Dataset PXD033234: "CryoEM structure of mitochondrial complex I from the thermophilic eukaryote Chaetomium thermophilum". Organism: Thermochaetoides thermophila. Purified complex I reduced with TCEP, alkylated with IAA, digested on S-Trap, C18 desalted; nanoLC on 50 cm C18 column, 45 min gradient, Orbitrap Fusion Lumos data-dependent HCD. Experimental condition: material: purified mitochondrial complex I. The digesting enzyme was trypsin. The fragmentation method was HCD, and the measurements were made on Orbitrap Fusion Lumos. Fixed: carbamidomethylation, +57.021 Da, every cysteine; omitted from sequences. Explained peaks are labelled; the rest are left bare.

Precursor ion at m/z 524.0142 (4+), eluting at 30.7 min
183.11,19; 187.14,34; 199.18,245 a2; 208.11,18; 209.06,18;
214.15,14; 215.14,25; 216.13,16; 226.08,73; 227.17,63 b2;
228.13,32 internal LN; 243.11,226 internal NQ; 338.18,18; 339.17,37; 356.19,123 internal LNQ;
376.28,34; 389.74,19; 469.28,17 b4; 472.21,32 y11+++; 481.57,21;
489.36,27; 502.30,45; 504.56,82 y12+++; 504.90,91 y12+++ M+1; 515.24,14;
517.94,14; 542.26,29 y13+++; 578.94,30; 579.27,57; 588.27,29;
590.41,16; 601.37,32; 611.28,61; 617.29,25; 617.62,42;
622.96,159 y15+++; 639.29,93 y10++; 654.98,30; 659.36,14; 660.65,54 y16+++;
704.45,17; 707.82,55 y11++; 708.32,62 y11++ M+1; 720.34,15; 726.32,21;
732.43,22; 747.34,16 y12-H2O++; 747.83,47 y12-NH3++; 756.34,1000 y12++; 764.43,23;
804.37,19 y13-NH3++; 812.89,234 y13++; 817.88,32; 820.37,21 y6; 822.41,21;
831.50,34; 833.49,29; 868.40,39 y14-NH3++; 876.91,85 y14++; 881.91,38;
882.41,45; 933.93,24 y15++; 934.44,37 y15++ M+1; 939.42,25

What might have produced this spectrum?
LLNQLPHGERDEFTHMR (firm)